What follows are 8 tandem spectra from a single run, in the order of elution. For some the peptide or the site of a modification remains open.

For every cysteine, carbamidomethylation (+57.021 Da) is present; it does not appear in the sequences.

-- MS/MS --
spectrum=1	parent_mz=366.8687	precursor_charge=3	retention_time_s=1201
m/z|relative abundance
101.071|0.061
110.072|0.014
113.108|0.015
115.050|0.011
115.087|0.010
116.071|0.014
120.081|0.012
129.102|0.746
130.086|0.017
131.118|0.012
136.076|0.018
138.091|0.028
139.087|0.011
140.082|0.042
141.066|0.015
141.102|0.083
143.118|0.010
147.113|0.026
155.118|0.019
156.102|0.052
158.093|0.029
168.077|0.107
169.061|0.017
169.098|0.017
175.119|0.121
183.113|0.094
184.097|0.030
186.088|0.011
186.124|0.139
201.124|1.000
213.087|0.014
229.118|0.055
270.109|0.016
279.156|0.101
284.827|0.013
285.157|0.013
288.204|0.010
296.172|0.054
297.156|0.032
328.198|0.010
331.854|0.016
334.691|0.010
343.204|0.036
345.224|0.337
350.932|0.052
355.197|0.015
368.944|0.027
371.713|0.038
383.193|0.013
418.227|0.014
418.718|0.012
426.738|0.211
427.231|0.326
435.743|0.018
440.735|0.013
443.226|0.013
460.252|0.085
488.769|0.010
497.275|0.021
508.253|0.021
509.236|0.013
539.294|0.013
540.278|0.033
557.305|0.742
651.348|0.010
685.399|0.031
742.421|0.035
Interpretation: DLQGKPDGLR (confidence 99%)
Fragment matches: immonium Q at 101.071 | y1-NH3 at 158.093 | y1 at 175.119 | int. QG at 186.088 | int. GK at 186.124 | a2 at 201.124 | int. PD at 213.087 | b2 at 229.118 | int. PDG at 270.109 | y5++ at 279.156 | y2 at 288.204 | y3-NH3 at 328.198 | y6-NH3++ at 334.691 | y6++ at 343.204 | y3 at 345.224 | y7++ at 371.713 | int. PDGL at 383.193 | y8-H2O++ at 426.738 | y8-NH3++ at 427.231 | y8++ at 435.743 | y4-NH3 at 443.226 | y4 at 460.252 | y5-H2O at 539.294 | y5-NH3 at 540.278 | y5 at 557.305 | y6 at 685.399 | y7 at 742.421

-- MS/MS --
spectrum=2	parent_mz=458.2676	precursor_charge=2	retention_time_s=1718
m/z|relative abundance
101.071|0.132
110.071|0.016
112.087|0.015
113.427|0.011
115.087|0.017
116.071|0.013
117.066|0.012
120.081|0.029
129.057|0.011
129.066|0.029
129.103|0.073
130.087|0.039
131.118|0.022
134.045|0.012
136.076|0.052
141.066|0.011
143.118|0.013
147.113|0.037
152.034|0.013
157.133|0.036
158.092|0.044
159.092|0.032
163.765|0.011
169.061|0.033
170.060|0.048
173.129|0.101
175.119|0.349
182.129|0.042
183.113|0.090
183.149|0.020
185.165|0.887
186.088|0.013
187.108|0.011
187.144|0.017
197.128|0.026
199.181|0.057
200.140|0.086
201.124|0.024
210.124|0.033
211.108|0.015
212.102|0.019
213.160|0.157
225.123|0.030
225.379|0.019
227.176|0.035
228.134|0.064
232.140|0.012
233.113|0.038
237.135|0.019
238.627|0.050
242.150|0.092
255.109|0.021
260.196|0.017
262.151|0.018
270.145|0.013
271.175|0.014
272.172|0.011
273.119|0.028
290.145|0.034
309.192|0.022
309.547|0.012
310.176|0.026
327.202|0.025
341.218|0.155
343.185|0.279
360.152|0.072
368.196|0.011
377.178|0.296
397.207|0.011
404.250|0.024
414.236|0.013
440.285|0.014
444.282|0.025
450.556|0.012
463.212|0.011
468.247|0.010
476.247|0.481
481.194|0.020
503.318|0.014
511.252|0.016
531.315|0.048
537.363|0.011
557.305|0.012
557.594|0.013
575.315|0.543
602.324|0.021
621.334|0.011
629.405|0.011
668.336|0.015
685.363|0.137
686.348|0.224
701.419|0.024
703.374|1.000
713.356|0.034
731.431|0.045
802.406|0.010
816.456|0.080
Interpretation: VLQDALTR (confidence 50%) or NLVIVSDR (confidence 5%) or something unlisted (confidence 45%)
Fragment matches under the best match: immonium Q at 101.071 | immonium R-NH3 at 112.087 | y1-NH3 at 158.092 | y1 at 175.119 | a2 at 185.165 | b2 at 213.160 | int. LQ at 242.150 | b3 at 341.218 | y6-H2O++ at 343.185 | y5-H2O at 557.305 | y5 at 575.315 | y6-H2O at 685.363 | y6-NH3 at 686.348 | y6 at 703.374 | y7 at 816.456

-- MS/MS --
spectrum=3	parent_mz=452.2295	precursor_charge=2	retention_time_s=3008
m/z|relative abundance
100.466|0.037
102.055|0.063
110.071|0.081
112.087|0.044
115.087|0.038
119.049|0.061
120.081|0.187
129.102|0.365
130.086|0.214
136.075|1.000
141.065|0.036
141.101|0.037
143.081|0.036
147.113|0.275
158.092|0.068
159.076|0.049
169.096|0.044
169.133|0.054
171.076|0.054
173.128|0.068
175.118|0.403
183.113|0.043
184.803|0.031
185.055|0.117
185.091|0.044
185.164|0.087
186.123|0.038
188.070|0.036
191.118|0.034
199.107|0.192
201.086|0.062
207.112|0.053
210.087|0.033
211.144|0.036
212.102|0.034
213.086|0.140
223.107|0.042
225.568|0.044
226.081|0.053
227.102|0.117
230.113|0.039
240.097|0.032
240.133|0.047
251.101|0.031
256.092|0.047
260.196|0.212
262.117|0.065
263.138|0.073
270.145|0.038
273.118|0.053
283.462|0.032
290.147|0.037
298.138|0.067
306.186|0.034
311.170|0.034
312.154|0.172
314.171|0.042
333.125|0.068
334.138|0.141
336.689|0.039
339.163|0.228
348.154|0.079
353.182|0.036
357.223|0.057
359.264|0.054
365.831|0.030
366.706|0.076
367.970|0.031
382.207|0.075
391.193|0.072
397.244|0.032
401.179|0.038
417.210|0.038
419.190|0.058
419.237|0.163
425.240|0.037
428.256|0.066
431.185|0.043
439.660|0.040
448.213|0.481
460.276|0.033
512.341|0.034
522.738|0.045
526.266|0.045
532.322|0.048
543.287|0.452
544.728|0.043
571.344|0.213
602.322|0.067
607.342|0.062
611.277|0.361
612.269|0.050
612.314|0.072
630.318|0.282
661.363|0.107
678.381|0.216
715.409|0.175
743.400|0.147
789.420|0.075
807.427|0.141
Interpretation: NEIVSGER (confidence 30%) or something unlisted (confidence 70%)
Fragment matches: immonium E at 102.055 | immonium R-NH3 at 112.087 | y1-NH3 at 158.092 | y1 at 175.118 | b2-H2O at 226.081 | b3-H2O at 339.163 | y4-NH3 at 431.185 | y4 at 448.213 | b5 at 543.287 | y7 at 789.420

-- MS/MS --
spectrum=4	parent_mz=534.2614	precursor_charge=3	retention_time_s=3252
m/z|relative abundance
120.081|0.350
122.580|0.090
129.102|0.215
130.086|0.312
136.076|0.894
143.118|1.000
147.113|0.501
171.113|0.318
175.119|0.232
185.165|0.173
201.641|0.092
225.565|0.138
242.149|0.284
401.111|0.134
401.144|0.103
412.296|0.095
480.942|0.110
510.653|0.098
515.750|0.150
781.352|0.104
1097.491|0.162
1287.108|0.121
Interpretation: AVAVYGTSAM[+15.9949]QEMVK (confidence 70%) or AVAVYGTSAMQEM[+15.9949]VK (confidence 20%)
Fragment matches under the best match: y1-H2O at 129.102 | y1-NH3 at 130.086 | immonium Y at 136.076 | a2 at 143.118 | y1 at 147.113 | b2 at 171.113 | b3 at 242.149 | y6 at 781.352 | y10 at 1097.491

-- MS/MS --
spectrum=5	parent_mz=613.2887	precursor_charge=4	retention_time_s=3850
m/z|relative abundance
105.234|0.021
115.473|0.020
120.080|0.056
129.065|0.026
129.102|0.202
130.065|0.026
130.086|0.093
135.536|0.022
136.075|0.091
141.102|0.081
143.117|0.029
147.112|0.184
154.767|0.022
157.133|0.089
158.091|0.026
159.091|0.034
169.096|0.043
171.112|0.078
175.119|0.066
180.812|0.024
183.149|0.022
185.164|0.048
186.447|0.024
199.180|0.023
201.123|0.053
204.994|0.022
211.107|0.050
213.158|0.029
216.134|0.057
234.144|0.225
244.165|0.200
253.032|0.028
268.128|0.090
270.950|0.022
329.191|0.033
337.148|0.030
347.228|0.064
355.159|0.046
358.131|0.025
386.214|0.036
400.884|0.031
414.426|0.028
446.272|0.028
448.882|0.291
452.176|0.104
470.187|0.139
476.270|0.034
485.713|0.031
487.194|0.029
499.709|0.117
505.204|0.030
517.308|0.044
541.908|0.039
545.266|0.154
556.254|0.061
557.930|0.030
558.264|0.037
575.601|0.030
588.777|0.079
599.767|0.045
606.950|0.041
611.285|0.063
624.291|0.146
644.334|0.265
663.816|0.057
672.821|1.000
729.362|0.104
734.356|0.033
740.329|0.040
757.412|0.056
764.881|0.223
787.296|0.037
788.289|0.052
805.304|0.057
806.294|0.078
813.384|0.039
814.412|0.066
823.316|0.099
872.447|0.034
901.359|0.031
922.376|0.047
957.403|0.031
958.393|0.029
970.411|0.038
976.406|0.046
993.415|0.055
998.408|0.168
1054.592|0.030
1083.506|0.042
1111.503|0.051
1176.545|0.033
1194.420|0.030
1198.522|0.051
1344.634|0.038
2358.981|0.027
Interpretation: GGSTGYDNAVALPAGGRGDEEELSK (confidence 90%)
Fragment matches: int. AG at 129.065 | y1-H2O at 129.102 | y1-NH3 at 130.086 | immonium Y at 136.075 | int. PA-CO at 141.102 | int. AV-CO at 143.117 | y1 at 147.112 | int. PA at 169.096 | int. AV at 171.112 | int. LS at 201.123 | y2-H2O at 216.134 | y2 at 234.144 | y3 at 347.228 | y13+++ at 448.882 | y4 at 476.270 | b6-H2O at 505.204 | y11++ at 588.777 | y12++ at 624.291 | y13-H2O++ at 663.816 | y13++ at 672.821 | y14++ at 729.362 | y6 at 734.356 | y15++ at 764.881 | b9-H2O at 805.304 | b9-NH3 at 806.294 | y16++ at 814.412 | b9 at 823.316 | b11-NH3 at 976.406 | b11 at 993.415 | y11 at 1176.545 | y13 at 1344.634

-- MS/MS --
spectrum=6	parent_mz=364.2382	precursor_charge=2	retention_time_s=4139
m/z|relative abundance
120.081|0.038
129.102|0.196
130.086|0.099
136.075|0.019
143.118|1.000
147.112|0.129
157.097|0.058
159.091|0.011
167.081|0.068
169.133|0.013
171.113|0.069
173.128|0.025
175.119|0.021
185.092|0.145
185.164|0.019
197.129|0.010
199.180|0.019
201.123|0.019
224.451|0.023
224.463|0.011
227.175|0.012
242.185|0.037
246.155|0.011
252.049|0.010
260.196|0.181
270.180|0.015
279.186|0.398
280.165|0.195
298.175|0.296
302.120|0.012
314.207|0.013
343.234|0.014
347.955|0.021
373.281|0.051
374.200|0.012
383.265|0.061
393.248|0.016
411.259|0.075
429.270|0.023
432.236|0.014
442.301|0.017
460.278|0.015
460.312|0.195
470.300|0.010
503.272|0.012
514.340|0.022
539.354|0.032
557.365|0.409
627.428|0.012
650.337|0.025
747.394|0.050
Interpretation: GIPSILK (confidence 90%)
Fragment matches: y1-H2O at 129.102 | y1-NH3 at 130.086 | a2 at 143.118 | y1 at 147.112 | int. PS-CO at 157.097 | int. PS-H2O at 167.081 | b2 at 171.113 | int. SI-CO at 173.128 | int. PS at 185.092 | int. IL-CO at 199.180 | int. SI at 201.123 | int. IL at 227.175 | y2-H2O at 242.185 | y2 at 260.196 | y5-H2O++ at 270.180 | y5++ at 279.186 | int. IPS-H2O at 280.165 | int. IPS at 298.175 | int. SIL at 314.207 | y3 at 373.281 | int. IPSI at 411.259 | y4-H2O at 442.301 | y4 at 460.312 | y5-H2O at 539.354 | y5 at 557.365

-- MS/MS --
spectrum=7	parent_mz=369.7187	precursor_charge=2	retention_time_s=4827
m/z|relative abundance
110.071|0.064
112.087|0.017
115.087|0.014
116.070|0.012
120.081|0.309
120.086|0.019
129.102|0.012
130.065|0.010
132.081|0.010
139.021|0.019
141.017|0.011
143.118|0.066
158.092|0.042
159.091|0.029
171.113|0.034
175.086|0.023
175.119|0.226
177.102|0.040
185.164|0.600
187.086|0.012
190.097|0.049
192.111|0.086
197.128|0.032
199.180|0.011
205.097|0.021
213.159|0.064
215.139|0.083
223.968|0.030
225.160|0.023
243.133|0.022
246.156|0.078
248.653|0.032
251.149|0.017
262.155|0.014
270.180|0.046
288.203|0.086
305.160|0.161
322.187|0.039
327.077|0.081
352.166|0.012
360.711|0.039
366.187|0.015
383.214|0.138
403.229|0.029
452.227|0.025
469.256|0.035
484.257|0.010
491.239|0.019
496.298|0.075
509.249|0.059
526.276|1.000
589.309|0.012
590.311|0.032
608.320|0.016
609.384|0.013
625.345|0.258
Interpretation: no peptide assigned

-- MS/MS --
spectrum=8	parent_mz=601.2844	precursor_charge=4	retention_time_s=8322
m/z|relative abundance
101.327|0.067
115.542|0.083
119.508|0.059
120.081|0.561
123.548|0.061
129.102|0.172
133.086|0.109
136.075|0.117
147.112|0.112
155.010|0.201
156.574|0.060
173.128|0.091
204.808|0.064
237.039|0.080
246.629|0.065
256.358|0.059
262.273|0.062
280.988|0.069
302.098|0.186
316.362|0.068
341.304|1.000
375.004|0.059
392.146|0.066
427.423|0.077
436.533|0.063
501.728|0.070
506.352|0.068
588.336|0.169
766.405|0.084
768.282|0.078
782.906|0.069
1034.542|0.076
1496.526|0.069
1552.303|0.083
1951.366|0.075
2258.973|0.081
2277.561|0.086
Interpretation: FEDNFDATSNLNVM[+15.9949]VTPTDKK (confidence 90%)
Fragment matches: immonium F at 120.081 | y1-H2O at 129.102 | y1 at 147.112 | b3 at 392.146 | y5 at 588.336 | b6 at 768.282 | y9 at 1034.542

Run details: The study asks how loss of mitochondrial tRNA and ribosomal protein genes has reshaped the mitochondrial translation machinery, by comparing proteomes of purified mitochondria, purified chloroplasts and total leaf tissue across flowering plants with different mitochondrial gene content. Two biological replicates were taken per species and sample type. This subset holds the Arabidopsis thaliana purified chloroplast replicates. Conditions of this sample: organism: Arabidopsis thaliana; strain: Col-0; material: purified chloroplasts from rosette leaves; time: about 9 weeks after sowing; medium: potting mix, short day (10 h light); extract: PreOmics iST lysis, S-trap tryptic digest. Enzyme: trypsin. Instrument and fragmentation method: Q Exactive HF, HCD.